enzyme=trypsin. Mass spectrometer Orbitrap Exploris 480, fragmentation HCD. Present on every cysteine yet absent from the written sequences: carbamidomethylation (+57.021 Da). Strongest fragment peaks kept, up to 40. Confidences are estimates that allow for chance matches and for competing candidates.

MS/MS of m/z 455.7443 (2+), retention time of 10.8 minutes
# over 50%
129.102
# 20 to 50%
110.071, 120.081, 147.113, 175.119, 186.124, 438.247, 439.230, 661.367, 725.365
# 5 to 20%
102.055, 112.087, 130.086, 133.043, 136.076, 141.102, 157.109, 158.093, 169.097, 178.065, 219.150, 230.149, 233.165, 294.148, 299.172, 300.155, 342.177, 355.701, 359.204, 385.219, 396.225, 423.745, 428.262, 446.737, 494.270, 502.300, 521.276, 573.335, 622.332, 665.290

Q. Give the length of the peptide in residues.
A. A total of 9 residues.

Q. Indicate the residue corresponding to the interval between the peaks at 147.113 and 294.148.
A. The difference is 147.035, which corresponds to methionine (M) with oxidation, residue mass 147.035.

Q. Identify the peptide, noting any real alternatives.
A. {"GKGFAGVM(ox)K": "confident"}

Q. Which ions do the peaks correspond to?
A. 147.113 = y1, 294.148 = y2, 521.276 = y5, 725.365 = y7, 186.124 = b2, 129.102 = y1-H2O, 130.086 = y1-NH3, 230.149 = y2-CH4SO, 661.367 = y7-CH4SO, 169.097 = b2-NH3, 423.745 = precursor-CH4SO++, 446.737 = precursor-H2O++, 120.081 = F immonium

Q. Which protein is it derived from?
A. Large ribosomal subunit protein uL3 (rplC, A0A2A2UIR3, Streptomyces albidoflavus), residues 119 to 127 (other genes whose proteins hold it: 1).

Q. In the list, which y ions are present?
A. y1, y2, y5 and y7.